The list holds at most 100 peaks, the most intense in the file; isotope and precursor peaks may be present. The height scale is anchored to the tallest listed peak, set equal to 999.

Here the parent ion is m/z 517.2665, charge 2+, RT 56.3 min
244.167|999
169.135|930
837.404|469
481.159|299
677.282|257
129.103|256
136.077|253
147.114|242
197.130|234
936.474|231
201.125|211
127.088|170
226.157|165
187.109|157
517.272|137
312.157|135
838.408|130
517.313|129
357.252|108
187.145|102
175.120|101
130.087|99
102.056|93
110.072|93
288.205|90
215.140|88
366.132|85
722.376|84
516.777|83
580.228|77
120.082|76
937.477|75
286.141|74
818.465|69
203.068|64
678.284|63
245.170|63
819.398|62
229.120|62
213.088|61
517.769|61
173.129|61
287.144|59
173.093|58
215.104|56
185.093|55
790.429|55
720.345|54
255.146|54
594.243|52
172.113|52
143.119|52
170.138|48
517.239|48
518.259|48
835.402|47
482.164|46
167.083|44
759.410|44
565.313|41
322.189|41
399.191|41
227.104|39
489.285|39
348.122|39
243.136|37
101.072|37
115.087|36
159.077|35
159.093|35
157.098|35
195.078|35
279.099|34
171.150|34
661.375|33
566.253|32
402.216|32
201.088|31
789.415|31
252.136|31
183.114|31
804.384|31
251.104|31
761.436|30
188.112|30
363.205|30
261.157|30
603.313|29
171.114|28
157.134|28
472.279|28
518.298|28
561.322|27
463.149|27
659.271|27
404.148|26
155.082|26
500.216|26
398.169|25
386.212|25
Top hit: PVDSYDIPK
Posterior probability: 0.99
Lower-ranked matches: none found
Modifications: none; Formula: C47H72N10O16; Precursor mass error: +5.5 ppm; Matched intensity: 64%; Bond coverage: 8 of 8; Protein: LIM domain only protein 7 (LMO7, Q8WWI1); Residues: 1397-1405; Organism: Homo sapiens; Measured neutral mass: 1032.518 Da
Peak labels: 129.10 = y1-H2O; 130.09 = y1-NH3; 136.08 = imm(Y); 147.11 = y1; 169.14 = a2; 170.14 = a2 isotope; 187.11 = VD-CO internal; 188.11 = VD-CO internal isotope; 197.13 = b2; 201.13 = DI-CO internal; 203.07 = DS internal; 215.10 = VD internal; 226.16 = y2-H2O; 229.12 = DI internal; 244.17 = y2; 245.17 = y2 isotope; 251.10 = SY internal; 279.10 = YD internal; 312.16 = b3; 348.12 = DSY-H2O internal; 357.25 = y3; 366.13 = DSY internal; 399.19 = b4; 472.28 = y4; 481.16 = DSYD internal; 482.16 = DSYD internal isotope; 659.27 = b6-H2O; 677.28 = b6; 678.28 = b6 isotope; 722.38 = y6; 819.40 = y7-H2O; 837.40 = y7; 838.41 = y7 isotope; 936.47 = y8; 937.48 = y8 isotope

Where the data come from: Taxonomy: Homo sapiens. The sample: material: saliva; clinical group: healthy; fraction: 8. Enzyme used for proteolysis: trypsin. Precursor fragmentation: HCD.